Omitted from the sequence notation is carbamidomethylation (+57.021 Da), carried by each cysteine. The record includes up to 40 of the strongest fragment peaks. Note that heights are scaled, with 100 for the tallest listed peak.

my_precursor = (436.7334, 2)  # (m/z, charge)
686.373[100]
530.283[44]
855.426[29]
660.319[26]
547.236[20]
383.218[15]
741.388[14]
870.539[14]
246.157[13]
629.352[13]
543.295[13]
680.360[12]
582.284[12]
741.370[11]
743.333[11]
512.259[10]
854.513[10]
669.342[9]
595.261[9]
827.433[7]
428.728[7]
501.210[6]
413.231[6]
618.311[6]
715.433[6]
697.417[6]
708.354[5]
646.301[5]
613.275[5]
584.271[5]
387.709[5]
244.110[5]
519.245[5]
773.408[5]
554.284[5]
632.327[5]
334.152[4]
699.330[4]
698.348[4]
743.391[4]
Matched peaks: 246.157: y2; 383.218: y3; 530.283: y4; 629.352: y5; 686.373: y6; 244.110: b2; 698.348: b6; 669.342: y6-NH3
Peptide call: WGVFHAR [confident, 99%]
Molecular formula: C42H57N13O8 | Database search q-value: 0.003

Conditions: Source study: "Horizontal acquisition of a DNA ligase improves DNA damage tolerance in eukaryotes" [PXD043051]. The sample analysed here came from Adineta vaga. Sample details: material: whole animal soluble protein extract. Digest: trypsin. The data come from timsTOF Pro.